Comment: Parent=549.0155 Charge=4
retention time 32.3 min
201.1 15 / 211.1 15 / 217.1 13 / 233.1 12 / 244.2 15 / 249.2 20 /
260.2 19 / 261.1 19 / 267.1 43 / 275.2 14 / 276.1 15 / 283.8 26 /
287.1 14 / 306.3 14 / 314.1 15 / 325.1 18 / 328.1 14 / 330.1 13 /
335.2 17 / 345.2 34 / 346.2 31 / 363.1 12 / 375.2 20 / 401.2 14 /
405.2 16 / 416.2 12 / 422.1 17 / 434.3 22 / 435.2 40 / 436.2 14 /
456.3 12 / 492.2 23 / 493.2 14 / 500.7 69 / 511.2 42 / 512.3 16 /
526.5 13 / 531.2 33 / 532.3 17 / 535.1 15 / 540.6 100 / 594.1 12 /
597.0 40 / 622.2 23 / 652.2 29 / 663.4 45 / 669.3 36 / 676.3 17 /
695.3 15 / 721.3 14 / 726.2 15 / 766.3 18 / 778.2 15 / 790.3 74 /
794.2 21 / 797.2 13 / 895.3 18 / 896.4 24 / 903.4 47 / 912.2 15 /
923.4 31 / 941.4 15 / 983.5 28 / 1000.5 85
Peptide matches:
1) HEPFTNFQDQNNVEAFKK (near certain)
Elemental formula: C98H141N27O31 | Calculated monoisotopic mass: 2192.0287 Da
Marked peaks: {"b2": 267.1, "y2": 275.2, "y3-NH3": 405.2, "y3": 422.1, "b4": 511.2, "b4+i": 512.3, "y10^2": 597.0, "y5": 622.2, "y6": 721.3, "b6": 726.2}

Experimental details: The specimen is from Bacillus subtilis subsp. subtilis NCIB 3610 = ATCC 6051 = DSM 10. Conditions of this sample: strain: NCIB 3610; material: pellicle biofilm cells; time: 28 h. The proteins were cleaved with trypsin. Peptide fragmentation: HCD. The fragment scans are low resolution (about ±0.5 m/z).